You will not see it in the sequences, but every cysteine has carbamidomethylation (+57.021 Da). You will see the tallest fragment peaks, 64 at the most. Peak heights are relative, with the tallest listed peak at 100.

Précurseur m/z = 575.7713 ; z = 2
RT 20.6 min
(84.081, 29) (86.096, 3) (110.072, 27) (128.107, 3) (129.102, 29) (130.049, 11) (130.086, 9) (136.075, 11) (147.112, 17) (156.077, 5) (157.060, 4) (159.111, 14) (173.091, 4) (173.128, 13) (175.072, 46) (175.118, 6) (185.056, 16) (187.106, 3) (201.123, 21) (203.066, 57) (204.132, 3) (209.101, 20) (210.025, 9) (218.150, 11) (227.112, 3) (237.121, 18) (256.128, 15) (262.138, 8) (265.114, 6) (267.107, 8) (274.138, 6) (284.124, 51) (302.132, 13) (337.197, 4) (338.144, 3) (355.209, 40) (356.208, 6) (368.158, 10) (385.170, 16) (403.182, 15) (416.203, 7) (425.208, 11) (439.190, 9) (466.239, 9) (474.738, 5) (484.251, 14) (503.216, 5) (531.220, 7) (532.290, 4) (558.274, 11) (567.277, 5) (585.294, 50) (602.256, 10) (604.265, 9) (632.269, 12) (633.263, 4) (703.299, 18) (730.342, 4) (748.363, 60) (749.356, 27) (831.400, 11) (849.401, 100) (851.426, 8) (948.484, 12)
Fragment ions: 147.112 -> y1 +K | 218.150 -> y2 +A | 355.209 -> y3 +H | 484.251 -> y4 +E | 585.294 -> y5 +T | 748.363 -> y6 +Y | 849.401 -> y7 +T | 425.208 -> y7^2 | 948.484 -> y8 +V | 474.738 -> y8^2 | 203.066 -> b2 +DS | 302.132 -> b3 +V | 403.182 -> b4 +T | 129.102 -> y1-H2O | 130.086 -> y1-NH3 | 201.123 -> y2-NH3 | 337.197 -> y3-H2O | 466.239 -> y4-H2O | 730.342 -> y6-H2O | 831.400 -> y7-H2O | 416.203 -> y7-H2O^2 | 185.056 -> b2-H2O | 284.124 -> b3-H2O | 385.170 -> b4-H2O | 175.072 -> a2 | 274.138 -> a3 | 159.111 -> int SV-CO | 187.106 -> int SV | 209.101 -> int HA | 267.107 -> int EH | 338.144 -> int EHA | 368.158 -> int TEH | 439.190 -> int TEHA | 531.220 -> int YTEH | 84.081 -> imm K-NH3 | 110.072 -> imm H | 136.075 -> imm Y
Peptide matches:
- DSVTYTEHAK | very high
Modified residues: none
Chemical formula: C49H75N13O19
Calculated monoisotopic mass: 1149.5302 Da
Matched intensity: 77%
Backbone bonds with an ion: 8 of 9
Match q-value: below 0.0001
Protein: Histone H4 (HHF1, P02309)
Location: 69-78
Neutral mass: 1149.528 Da

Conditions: The analysed material came from Saccharomyces cerevisiae. Experimental condition: strain: S288c (ATCC 204508); material: tryptic digest of whole cells with spiked-in protein digests; spike-in mixture: sample 1. enzyme=trypsin. Fragment spectra were generated by HCD and measured on Q Exactive.